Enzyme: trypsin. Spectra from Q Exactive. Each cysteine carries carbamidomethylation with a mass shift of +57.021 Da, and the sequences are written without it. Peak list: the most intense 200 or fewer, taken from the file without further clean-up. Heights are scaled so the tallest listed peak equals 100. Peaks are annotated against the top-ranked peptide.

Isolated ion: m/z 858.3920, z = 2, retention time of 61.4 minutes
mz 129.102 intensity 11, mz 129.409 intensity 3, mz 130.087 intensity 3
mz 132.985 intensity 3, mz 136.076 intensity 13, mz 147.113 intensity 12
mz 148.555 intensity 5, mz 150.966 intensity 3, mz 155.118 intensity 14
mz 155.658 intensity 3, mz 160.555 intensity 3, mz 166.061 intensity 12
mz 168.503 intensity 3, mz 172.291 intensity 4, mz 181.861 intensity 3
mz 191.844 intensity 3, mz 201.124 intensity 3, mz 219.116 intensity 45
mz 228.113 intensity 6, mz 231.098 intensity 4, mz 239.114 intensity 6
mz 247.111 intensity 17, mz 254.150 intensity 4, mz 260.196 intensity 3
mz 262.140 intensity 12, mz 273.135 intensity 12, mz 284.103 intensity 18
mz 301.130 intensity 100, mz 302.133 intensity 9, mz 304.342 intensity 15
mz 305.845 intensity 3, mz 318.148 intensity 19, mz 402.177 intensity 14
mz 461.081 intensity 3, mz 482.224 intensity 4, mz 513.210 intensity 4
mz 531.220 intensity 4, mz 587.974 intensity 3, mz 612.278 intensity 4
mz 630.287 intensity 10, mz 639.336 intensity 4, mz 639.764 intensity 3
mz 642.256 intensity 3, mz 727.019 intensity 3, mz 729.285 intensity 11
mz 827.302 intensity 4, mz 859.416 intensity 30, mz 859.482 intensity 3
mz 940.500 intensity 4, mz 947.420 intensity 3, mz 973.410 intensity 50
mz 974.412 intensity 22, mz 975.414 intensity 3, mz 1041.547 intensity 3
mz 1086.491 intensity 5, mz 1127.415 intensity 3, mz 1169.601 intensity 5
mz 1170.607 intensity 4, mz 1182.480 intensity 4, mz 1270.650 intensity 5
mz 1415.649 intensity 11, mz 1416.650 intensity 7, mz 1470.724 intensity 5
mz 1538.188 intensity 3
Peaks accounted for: 147.113 -> y1; 262.140 -> y2; 482.224 -> y4; 642.256 -> y5; 729.285 -> y6; 973.410 -> y8; 1086.491 -> y9; 1415.649 -> y12; 301.130 -> b2; 402.177 -> b3; 531.220 -> b4; 630.287 -> b5; 129.102 -> y1-H2O; 130.087 -> y1-NH3; 513.210 -> b4-H2O; 612.278 -> b5-H2O; 273.135 -> a2; 231.098 -> int(TE); 239.114 -> int(HT); 136.076 -> immonium Y; 302.133 -> b2 13C; 974.412 -> y8 13C; 975.414 -> y8 13C2; 1416.650 -> y12 13C
Matches:
1. YHTEVIPFSCGYDK (0.99)
Elemental formula: C78H110N18O24S
Calculated monoisotopic mass: 1714.7661 Da
Error: +1.9 ppm
Intensity explained: 54%
Cleavages seen: 10 of 13
Observed mass: 1714.769 Da